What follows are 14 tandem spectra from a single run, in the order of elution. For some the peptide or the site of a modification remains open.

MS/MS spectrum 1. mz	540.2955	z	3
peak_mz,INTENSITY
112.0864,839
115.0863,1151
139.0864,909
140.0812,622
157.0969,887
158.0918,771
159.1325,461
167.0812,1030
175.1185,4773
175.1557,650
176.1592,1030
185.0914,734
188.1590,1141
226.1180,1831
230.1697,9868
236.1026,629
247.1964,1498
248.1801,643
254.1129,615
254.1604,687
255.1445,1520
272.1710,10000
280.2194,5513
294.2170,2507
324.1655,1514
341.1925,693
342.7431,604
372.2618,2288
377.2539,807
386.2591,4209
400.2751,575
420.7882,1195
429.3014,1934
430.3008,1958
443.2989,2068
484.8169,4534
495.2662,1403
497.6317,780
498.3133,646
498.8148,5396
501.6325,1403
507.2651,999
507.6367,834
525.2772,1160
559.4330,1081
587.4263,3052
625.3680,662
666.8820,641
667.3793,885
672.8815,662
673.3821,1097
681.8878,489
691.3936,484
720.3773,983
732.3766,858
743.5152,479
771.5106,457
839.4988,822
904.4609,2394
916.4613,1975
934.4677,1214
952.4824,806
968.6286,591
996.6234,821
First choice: [TMT6plex]-K[TMT6plex]PSPQPSS[Phospho]PR (confident)
Modified residues: a TMT 6/10/11-plex tag on the N-terminus, a TMT 6/10/11-plex tag on K1 and phosphorylation on S8; Molecular formula: C62[13C]8H118N17[15N]2O22P; Species: Homo sapiens
Peak labels:
imm R-NH3: 112.0864
y1-NH3: 158.0918
y1: 175.1185
intact tag: 230.1697
y2-H2O: 254.1604
y2-NH3: 255.1445
y2: 272.1710
b1^2: 294.2170
y3-H3PO4: 341.1925
b2^2: 342.7431
b3-H2O^2: 377.2539
b3^2: 386.2591
b5^2: 498.8148
prec-H3PO4^3: 507.6367
y5-H3PO4: 525.2772
a1: 559.4330
b1: 587.4263
b8-H3PO4^2: 625.3680
a3: 743.5152
b3: 771.5106
y9-H3PO4: 934.4677
a5: 968.6286
b5: 996.6234

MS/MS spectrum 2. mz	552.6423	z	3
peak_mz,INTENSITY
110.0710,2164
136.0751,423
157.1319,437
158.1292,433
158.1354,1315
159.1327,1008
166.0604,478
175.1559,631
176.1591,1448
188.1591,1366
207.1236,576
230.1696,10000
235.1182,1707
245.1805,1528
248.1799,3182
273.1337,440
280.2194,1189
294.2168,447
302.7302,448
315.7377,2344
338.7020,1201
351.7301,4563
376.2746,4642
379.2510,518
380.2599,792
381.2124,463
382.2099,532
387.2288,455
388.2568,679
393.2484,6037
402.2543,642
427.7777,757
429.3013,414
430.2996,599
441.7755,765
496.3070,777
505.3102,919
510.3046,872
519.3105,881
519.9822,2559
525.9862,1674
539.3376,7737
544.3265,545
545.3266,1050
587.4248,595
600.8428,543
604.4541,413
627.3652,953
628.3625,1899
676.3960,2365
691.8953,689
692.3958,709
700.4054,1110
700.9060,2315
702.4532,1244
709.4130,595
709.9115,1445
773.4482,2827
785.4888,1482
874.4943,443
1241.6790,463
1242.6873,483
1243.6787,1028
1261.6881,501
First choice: [TMT6plex]-K[TMT6plex]DT[Phospho]PHYK[TMT6plex] (confident)
Modified residues: a TMT 6/10/11-plex tag on the N-terminus, a TMT 6/10/11-plex tag on K1, phosphorylation on T3 and a TMT 6/10/11-plex tag on K7; Molecular formula: C64[13C]12H122N14[15N]3O21P; Species: Homo sapiens
Peak labels:
imm H: 110.0710
imm Y: 136.0751
int. PH-CO: 207.1236
intact tag: 230.1696
int. PH: 235.1182
b1^2: 294.2168
y3^2: 338.7020
b2^2: 351.7301
y1: 376.2746
y4^2: 387.2288
b3-H3PO4^2: 393.2484
b4-H3PO4^2: 441.7755
b5-H3PO4^2: 510.3046
prec-H3PO4^3: 519.9822
y2: 539.3376
b1: 587.4248
y3: 676.3960
b2: 702.4532
y4: 773.4482
b3-H3PO4: 785.4888

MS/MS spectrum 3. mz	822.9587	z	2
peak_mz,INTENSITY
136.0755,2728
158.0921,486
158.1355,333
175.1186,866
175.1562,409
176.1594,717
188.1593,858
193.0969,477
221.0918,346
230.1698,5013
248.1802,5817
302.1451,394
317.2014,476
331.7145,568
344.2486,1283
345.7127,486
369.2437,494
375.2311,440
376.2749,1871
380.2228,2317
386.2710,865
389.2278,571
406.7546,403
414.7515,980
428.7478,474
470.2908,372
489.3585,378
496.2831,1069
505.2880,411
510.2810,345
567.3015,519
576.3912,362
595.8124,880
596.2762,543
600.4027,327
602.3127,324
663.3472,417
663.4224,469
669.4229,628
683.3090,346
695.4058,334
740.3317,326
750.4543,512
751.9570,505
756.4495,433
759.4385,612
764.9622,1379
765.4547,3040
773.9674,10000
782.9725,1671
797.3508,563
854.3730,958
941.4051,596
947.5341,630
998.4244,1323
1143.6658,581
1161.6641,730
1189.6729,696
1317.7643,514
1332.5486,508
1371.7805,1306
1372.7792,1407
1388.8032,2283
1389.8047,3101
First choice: [TMT6plex]-RTIS[Phospho]QSSSLK[TMT6plex] (probable)
Modified residues: a TMT 6/10/11-plex tag on the N-terminus, phosphorylation on S4 and a TMT 6/10/11-plex tag on K10; Molecular formula: C61[13C]8H124N17[15N]2O24P; Species: Homo sapiens
Peak labels:
intact tag: 230.1698
y1: 376.2749
b1: 386.2710
b2-NH3: 470.2908
y2: 489.3585
y3: 576.3912
b3: 600.4027
y4: 663.4224
b4-H3PO4: 669.4229
y5: 750.4543
prec-H3PO4^2: 773.9674
y7-H3PO4: 947.5341
y9-H3PO4: 1161.6641

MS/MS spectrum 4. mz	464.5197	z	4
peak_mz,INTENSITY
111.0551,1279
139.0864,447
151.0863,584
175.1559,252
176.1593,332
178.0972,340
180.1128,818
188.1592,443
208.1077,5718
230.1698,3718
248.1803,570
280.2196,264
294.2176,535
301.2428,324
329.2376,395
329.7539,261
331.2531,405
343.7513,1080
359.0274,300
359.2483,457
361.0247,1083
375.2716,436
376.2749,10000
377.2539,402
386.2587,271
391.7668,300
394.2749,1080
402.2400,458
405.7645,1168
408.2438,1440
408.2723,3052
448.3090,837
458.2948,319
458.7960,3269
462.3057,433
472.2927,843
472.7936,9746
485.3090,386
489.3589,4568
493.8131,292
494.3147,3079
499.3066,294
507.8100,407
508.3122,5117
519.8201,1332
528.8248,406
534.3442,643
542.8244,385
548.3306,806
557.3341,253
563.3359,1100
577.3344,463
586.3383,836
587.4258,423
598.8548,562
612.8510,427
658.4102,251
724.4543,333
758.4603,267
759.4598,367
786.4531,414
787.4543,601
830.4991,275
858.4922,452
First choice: [TMT6plex]-VK[TMT6plex]EEAS[Phospho]SPLK[TMT6plex] (possible) / [TMT6plex]-VK[TMT6plex]EEASS[Phospho]PLK[TMT6plex] (unlikely)
Species: Homo sapiens
Peak labels (first sequence):
intact tag: 230.1698
a1: 301.2428
b1: 329.2376
b2^2: 343.7513
y1-NH3: 359.2483
y1: 376.2749
b3^2: 408.2723
b4^2: 472.7936
y2: 489.3589
b5-H2O^2: 499.3066
b5^2: 508.3122
b6-H3PO4^2: 542.8244
b7-H3PO4^2: 586.3383

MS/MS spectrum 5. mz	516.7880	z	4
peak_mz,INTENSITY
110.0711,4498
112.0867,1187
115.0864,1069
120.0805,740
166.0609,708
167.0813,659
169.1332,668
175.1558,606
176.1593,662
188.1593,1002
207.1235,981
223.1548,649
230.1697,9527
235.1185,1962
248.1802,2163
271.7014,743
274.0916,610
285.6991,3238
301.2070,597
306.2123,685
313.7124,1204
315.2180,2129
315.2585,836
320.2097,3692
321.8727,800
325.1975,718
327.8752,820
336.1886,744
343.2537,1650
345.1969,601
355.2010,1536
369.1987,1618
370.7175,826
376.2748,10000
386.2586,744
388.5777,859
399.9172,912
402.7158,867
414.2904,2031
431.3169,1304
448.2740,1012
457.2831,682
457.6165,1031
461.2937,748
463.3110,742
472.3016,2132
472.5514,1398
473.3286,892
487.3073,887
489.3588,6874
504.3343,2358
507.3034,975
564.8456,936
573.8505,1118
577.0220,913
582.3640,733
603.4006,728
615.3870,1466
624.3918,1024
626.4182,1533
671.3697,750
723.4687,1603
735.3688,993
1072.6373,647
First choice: [TMT6plex]-LARS[Phospho]PARIS[Phospho]PHIK[TMT6plex] (confident)
Modified residues: a TMT 6/10/11-plex tag on the N-terminus, phosphorylation on S4, phosphorylation on S9 and a TMT 6/10/11-plex tag on K13; Molecular formula: C80[13C]8H154N24[15N]2O26P2; Species: Homo sapiens
Peak labels:
imm H: 110.0711
imm R-NH3: 112.0867
int. PH-CO: 207.1235
intact tag: 230.1697
int. PH: 235.1185
b3^2: 285.6991
y3^2: 313.7124
a1: 315.2585
b4-H3PO4^2: 320.2097
int. PAR: 325.1975
b1: 343.2537
b4^2: 369.1987
y1: 376.2748
b2: 414.2904
y2: 489.3588
y9-H3PO4^2: 615.3870
y3: 626.4182
y4: 723.4687

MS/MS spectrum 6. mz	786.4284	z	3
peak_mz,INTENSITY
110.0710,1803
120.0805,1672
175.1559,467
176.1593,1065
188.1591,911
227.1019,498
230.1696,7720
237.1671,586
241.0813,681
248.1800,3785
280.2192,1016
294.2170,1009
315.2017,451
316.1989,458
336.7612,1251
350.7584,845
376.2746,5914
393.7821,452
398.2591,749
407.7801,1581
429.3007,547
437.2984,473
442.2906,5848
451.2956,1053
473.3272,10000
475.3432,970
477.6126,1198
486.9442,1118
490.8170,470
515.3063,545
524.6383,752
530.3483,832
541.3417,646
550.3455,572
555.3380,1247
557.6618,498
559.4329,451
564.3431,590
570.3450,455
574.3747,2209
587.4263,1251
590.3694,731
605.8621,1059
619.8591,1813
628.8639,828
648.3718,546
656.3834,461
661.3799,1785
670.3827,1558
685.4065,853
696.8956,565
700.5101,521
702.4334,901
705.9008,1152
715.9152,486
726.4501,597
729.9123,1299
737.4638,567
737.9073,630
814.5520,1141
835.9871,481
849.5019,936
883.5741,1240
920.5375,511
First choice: [TMT6plex]-K[TMT6plex]LNS[Phospho]PEETAFQTPK[TMT6plex] (confident)
Modified residues: a TMT 6/10/11-plex tag on the N-terminus, a TMT 6/10/11-plex tag on K1, phosphorylation on S4 and a TMT 6/10/11-plex tag on K14; Molecular formula: C94[13C]12H173N21[15N]3O33P; Species: Homo sapiens
Peak labels:
imm F: 120.0805
int. PE: 227.1019
intact tag: 230.1696
y2^2: 237.1671
b1^2: 294.2170
b2^2: 350.7584
y1: 376.2746
b3^2: 407.7801
b4-H3PO4^2: 442.2906
y2: 473.3272
b5-H3PO4^2: 490.8170
b6-H3PO4^2: 555.3380
a1: 559.4329
y3: 574.3747
b1: 587.4263
b7-H3PO4^2: 619.8591
b8-H3PO4^2: 670.3827
y4-NH3: 685.4065
b2: 700.5101
y4: 702.4334
b9-H3PO4^2: 705.9008
b3: 814.5520
y5: 849.5019
b4-H3PO4: 883.5741
y6: 920.5375

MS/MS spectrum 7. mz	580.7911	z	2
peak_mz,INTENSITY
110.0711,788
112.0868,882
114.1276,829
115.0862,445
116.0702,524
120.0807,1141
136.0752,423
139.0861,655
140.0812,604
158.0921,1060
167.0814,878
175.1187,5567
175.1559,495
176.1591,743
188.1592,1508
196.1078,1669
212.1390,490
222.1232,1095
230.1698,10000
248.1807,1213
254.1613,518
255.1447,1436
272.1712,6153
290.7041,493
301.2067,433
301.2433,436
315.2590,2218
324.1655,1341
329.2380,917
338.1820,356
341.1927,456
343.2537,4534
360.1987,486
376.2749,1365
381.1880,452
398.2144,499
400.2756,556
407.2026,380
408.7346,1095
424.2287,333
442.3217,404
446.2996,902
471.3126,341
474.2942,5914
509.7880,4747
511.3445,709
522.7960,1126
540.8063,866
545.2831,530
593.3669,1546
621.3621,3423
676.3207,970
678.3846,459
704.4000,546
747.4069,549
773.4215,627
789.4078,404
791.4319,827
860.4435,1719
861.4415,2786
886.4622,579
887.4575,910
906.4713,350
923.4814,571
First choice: [TMT6plex]-LMFTS[Phospho]PR (confident)
Modified residues: a TMT 6/10/11-plex tag on the N-terminus and phosphorylation on S5; Molecular formula: C46[13C]4H83N11[15N]O15PS; Species: Homo sapiens
Peak labels:
imm R-NH3: 112.0868
imm F: 120.0807
y1-NH3: 158.0921
y1: 175.1187
intact tag: 230.1698
y2-H2O: 254.1613
y2-NH3: 255.1447
y2: 272.1712
a1: 315.2590
y3-H3PO4: 341.1927
b1: 343.2537
a2: 446.2996
b2: 474.2942
a3: 593.3669
b3: 621.3621
b4-H2O: 704.4000
b5-H3PO4: 791.4319

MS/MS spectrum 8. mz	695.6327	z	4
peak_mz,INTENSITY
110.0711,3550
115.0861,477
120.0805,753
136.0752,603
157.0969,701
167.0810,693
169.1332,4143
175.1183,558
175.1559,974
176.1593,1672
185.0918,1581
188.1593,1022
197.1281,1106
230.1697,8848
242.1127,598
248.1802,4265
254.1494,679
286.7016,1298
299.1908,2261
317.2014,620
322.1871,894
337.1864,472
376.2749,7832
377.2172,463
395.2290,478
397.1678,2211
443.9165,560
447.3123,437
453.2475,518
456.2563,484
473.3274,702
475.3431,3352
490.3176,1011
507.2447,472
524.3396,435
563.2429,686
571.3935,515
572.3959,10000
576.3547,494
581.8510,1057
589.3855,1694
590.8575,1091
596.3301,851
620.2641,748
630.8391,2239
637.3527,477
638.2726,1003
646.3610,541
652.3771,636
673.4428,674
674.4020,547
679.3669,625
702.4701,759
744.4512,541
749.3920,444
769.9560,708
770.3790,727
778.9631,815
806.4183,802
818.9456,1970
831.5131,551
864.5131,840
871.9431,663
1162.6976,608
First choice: [TMT6plex]-S[Phospho]PSGPVK[TMT6plex]S[Phospho]PPLSPVGTTPVK[TMT6plex] (likely) / [TMT6plex]-S[Phospho]PSGPVK[TMT6plex]SPPLS[Phospho]PVGTTPVK[TMT6plex] (unlikely)
Species: Homo sapiens
Peak labels (first sequence):
intact tag: 230.1697
int. PSG: 242.1127
int. GPV: 254.1494
y3^2: 286.7016
y1: 376.2749
int. PPLS: 395.2290
b1: 397.1678
y2: 475.3431
b3-H2O: 563.2429
y3: 572.3959
b7^2: 596.3301
b4-H2O: 620.2641
b8-H3PO4^2: 630.8391
b5-H3PO4: 637.3527
b4: 638.2726
y4: 673.4428
b9-H3PO4^2: 679.3669
y6: 831.5131

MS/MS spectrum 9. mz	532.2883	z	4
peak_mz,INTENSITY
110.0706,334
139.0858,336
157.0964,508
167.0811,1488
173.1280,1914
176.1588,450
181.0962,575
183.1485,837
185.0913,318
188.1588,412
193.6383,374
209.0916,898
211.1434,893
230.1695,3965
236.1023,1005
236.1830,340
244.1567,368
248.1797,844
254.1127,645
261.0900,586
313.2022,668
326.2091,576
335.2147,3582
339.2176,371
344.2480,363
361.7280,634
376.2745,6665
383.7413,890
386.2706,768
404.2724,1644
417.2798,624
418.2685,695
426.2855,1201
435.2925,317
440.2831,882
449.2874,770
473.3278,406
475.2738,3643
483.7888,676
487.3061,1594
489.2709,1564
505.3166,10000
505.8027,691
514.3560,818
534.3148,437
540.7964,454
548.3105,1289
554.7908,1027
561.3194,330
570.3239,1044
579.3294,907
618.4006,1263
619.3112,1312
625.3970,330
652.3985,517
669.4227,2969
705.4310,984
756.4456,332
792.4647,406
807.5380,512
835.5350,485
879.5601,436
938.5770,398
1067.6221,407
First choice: [TMT6plex]-RITS[Phospho]PLMEPSSIEK[TMT6plex] (probable) / [TMT6plex]-RIT[Phospho]SPLMEPSSIEK[TMT6plex] (unlikely)
Modified residues: a TMT 6/10/11-plex tag on the N-terminus, phosphorylation on S4 and a TMT 6/10/11-plex tag on K14; Molecular formula: C84[13C]8H159N20[15N]2O30PS; Species: Homo sapiens
Peak labels (first sequence):
int. PS-CO: 157.0964
int. PS-H2O: 167.0811
int. PL-CO: 183.1485
int. PS: 185.0913
b1^2: 193.6383
int. PL: 211.1434
intact tag: 230.1695
y2-H2O^2: 244.1567
int. ME: 261.0900
b4-H3PO4^2: 335.2147
y1: 376.2745
b5-H3PO4^2: 383.7413
b1: 386.2706
b6-H3PO4^2: 440.2831
y2-H2O: 487.3061
b6^2: 489.2709
y2: 505.3166
b7-H3PO4^2: 505.8027
b7^2: 554.7908
b8-H3PO4^2: 570.3239
y3: 618.4006
b8^2: 619.3112
b4-H3PO4: 669.4227
y4: 705.4310
y5: 792.4647
b6-H3PO4: 879.5601

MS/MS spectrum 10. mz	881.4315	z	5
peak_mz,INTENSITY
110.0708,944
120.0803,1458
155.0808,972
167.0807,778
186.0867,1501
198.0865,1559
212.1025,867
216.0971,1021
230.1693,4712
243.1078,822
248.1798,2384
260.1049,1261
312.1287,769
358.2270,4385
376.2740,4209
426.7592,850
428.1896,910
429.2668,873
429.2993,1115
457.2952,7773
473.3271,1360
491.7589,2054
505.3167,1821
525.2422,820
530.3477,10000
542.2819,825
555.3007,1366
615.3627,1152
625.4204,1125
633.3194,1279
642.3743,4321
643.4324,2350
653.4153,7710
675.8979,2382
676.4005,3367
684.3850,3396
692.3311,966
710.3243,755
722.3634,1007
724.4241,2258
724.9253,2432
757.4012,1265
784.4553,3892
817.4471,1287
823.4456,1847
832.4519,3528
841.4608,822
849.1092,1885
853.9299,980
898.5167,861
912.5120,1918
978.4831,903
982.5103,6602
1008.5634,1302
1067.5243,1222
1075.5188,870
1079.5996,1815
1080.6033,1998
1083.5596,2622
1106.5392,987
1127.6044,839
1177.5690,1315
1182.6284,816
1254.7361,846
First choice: [TMT6plex]-QVPVMQGTGMQGASIQGGSQPGGFS[Phospho]PGQNQVTPQDHEK[TMT6plex] (likely)
Peak labels:
imm H: 110.0708
imm F: 120.0803
int. PG: 155.0808
int. QG: 186.0867
int. SQ-H2O: 198.0865
int. PGG: 212.1025
int. SQ: 216.0971
intact tag: 230.1693
int. QN: 243.1078
int. MQ: 260.1049
b1: 358.2270
y1: 376.2740
int. GQNQ: 428.1896
a2: 429.2993
b2: 457.2952
y6^2: 491.7589
y2: 505.3167
int. PGQNQ: 525.2422
y7^2: 542.2819
a4: 625.4204
y3: 642.3743
b4: 653.4153
y4: 757.4012
b5: 784.4553
y13^2: 853.9299
b6: 912.5120
y6: 982.5103
y18-H3PO4^2: 1067.5243
y7: 1083.5596
b9: 1127.6044
y8: 1182.6284

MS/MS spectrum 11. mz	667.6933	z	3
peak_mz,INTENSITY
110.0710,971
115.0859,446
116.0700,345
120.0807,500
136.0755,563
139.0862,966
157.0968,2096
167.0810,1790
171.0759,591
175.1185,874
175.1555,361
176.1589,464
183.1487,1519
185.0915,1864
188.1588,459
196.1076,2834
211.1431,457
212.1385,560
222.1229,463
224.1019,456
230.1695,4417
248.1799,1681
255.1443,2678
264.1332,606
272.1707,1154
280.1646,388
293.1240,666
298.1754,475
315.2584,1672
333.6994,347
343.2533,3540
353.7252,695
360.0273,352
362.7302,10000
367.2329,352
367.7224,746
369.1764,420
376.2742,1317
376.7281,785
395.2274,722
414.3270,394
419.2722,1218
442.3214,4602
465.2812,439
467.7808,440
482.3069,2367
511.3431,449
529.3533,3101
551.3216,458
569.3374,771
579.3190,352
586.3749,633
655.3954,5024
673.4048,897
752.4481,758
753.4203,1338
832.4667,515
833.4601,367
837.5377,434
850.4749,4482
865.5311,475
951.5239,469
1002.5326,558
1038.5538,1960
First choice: [TMT6plex]-IVSGS[Phospho]PISTPSPSPLPR (confident)
Modified residues: a TMT 6/10/11-plex tag on the N-terminus and phosphorylation on S5; Molecular formula: C83[13C]4H147N21[15N]O29P; Species: Homo sapiens
Peak labels:
int. PS-CO: 157.0968
int. PS-H2O: 167.0810
y1: 175.1185
int. PI-CO: 183.1487
int. PS: 185.0915
int. PI: 211.1431
intact tag: 230.1695
y2-NH3: 255.1443
y2: 272.1707
int. PIS-H2O: 280.1646
int. PIS: 298.1754
a1: 315.2584
y6^2: 333.6994
b1: 343.2533
int. PSPS: 369.1764
int. PSPL: 395.2274
a2: 414.3270
b2: 442.3214
y4-NH3: 465.2812
y4: 482.3069
b3-H2O: 511.3431
b3: 529.3533
y5: 569.3374
b4: 586.3749
b5-H3PO4: 655.3954
b6-H3PO4: 752.4481
y7: 753.4203
y8-H2O: 832.4667
y8: 850.4749
b7-H3PO4: 865.5311
y9: 951.5239
y10: 1038.5538

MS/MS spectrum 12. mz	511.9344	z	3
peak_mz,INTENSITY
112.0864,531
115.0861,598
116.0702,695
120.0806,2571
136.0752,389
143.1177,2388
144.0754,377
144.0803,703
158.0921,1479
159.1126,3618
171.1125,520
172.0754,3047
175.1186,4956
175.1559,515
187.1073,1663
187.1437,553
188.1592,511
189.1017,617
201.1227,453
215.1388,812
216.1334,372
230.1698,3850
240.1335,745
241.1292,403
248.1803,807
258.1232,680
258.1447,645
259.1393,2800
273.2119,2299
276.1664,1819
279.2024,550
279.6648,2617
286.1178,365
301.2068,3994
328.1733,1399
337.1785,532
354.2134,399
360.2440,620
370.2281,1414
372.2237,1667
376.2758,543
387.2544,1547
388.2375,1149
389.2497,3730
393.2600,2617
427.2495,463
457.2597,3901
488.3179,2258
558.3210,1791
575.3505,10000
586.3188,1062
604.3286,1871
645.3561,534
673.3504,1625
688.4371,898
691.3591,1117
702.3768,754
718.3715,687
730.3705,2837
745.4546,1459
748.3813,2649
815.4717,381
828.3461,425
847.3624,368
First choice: [TMT6plex]-ASS[Phospho]FSGISVLTR (probable) / [TMT6plex]-AS[Phospho]SFSGISVLTR (unlikely)
Modified residues: a TMT 6/10/11-plex tag on the N-terminus and phosphorylation on S3; Molecular formula: C61[13C]4H110N16[15N]O23P; Species: Homo sapiens
Peak labels (first sequence):
imm R-NH3: 112.0864
imm F: 120.0806
int. GI-CO: 143.1177
y1-NH3: 158.0921
int. SV-CO: 159.1126
int. GI: 171.1125
y1: 175.1186
int. SV: 187.1073
int. LT-CO: 187.1437
int. IS: 201.1227
int. LT: 215.1388
intact tag: 230.1698
int. SGI-H2O: 240.1335
int. SGI: 258.1447
y2-NH3: 259.1393
a1: 273.2119
y2: 276.1664
y5-NH3^2: 279.6648
b1: 301.2068
a2: 360.2440
b2-H2O: 370.2281
y3-NH3: 372.2237
b2: 388.2375
y3: 389.2497
b3-H3PO4: 457.2597
y4: 488.3179
y5-NH3: 558.3210
y5: 575.3505
b4-H3PO4: 604.3286
y6: 688.4371
b5-H3PO4: 691.3591
y7: 745.4546
b6-H3PO4: 748.3813
b6-H2O: 828.3461

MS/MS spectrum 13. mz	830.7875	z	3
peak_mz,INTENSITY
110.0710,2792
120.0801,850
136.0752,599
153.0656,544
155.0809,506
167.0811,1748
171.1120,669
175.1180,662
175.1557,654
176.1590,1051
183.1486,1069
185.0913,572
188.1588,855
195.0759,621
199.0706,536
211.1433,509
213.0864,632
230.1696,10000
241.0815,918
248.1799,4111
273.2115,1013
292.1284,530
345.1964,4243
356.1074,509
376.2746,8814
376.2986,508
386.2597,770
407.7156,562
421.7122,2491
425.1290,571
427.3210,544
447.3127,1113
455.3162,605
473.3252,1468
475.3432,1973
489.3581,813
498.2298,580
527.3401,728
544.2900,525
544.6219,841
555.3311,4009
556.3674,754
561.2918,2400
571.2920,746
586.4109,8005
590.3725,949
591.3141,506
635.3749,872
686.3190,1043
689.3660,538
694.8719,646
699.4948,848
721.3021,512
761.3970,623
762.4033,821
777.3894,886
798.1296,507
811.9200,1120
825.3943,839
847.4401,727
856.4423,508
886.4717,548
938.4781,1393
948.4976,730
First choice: [TMT6plex]-DPEDRIPS[Phospho]PLGYAAIPIK[TMT6plex] (confident)
Modified residues: a TMT 6/10/11-plex tag on the N-terminus, phosphorylation on S8 and a TMT 6/10/11-plex tag on K18; Molecular formula: C105[13C]8H183N24[15N]2O34P; Species: Homo sapiens
Peak labels:
imm Y: 136.0752
intact tag: 230.1696
int. GYA: 292.1284
b1: 345.1964
y1: 376.2746
b5^2: 421.7122
y2: 489.3581
int. PEDR: 498.2298
b8-H3PO4^2: 561.2918
b3: 571.2920
y3: 586.4109
b4: 686.3190
b11-H3PO4^2: 694.8719
y4: 699.4948
prec-H3PO4^3: 798.1296
b13-H3PO4^2: 811.9200
b12^2: 825.3943
b14-H3PO4^2: 847.4401
b6-NH3: 938.4781

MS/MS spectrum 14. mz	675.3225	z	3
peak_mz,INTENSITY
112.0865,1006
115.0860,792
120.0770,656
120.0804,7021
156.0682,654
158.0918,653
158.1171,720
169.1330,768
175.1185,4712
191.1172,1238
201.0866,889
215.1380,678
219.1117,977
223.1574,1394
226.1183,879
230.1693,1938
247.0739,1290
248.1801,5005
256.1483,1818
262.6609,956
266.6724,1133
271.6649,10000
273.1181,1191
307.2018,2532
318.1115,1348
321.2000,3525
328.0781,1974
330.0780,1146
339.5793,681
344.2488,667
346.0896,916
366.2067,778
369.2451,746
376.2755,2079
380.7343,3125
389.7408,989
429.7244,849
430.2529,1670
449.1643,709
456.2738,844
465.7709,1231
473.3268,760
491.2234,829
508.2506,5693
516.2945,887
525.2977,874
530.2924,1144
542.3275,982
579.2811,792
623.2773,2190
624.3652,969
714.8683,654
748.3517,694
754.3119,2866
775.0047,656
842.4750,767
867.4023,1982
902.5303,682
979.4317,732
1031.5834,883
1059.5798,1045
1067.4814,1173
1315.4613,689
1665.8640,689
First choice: [TMT6plex]-RSS[Phospho]VFAAEIMDAFDR (probable) / [TMT6plex]-RS[Phospho]SVFAAEIMDAFDR (unlikely)
Modified residues: a TMT 6/10/11-plex tag on the N-terminus and phosphorylation on S3; Molecular formula: C82[13C]4H136N22[15N]O29PS; Species: Homo sapiens
Peak labels (first sequence):
imm R-NH3: 112.0865
imm F: 120.0804
y1-NH3: 158.0918
y1: 175.1185
int. AE: 201.0866
y3^2: 219.1117
intact tag: 230.1693
int. MD: 247.0739
b3-H3PO4^2: 271.6649
y2-NH3: 273.1181
int. MDA: 318.1115
b4-H3PO4^2: 321.2000
b6-H3PO4^2: 430.2529
int. DAFD: 449.1643
b2-NH3: 456.2738
b7-H3PO4^2: 465.7709
y4-NH3: 491.2234
y4: 508.2506
b8-H3PO4^2: 530.2924
b3-H3PO4: 542.3275
b8^2: 579.2811
y5: 623.2773
y6: 754.3119
y7: 867.4023
b8-H3PO4: 1059.5798
y9: 1067.4814

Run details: organism=Homo sapiens. Sample details: strain: KKU-213; material: biliary tract cancer cells; extract: IMAC phosphopeptide enrichment. Digest: trypsin. Recorded on Q Exactive.